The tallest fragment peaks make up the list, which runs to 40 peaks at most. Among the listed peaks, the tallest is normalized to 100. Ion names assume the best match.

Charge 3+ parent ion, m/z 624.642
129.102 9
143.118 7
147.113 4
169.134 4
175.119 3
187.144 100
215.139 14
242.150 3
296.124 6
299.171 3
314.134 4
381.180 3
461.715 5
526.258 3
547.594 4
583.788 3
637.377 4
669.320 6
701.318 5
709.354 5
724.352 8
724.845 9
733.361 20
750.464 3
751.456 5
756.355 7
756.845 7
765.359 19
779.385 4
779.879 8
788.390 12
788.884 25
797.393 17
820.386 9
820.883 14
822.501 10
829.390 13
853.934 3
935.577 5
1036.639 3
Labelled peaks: 147.113: y1 | 381.180: y3 | 709.354: y6 | 765.359: y13^2 | 829.390: y14^2 | 215.139: b2 | 129.102: y1-H2O | 820.386: y7-NH3 | 733.361: y13-CH4SO^2 | 756.355: y13-H2O^2 | 756.845: y13-NH3^2 | 797.393: y14-CH4SO^2 | 820.883: y14-NH3^2 | 187.144: a2 | 242.150: LQ internal | 299.171: LQG internal
Proposed sequence: TLQGLEIELQSQLSM(+15.99)K and a calcium ion in place of two protons (+37.947 Da), position not fixed by the fragments
Estimated probability: 0.20
Could also be: TIQGLEIELQSQLSM(+15.99)K with a calcium ion in place of two protons (+37.947 Da); the site is not settled (0.20)
Measured neutral mass: 1870.904 Da

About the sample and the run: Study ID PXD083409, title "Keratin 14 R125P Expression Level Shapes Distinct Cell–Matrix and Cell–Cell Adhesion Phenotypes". Taxon: Homo sapiens. The sample: material: integrin adhesion complexes from keratinocytes; time: 72 h culture; extract: DTBP-crosslinked integrin adhesion complex isolation, in-gel trypsin digestion. Proteolysis was carried out with trypsin. MS instrument: Q Exactive HF.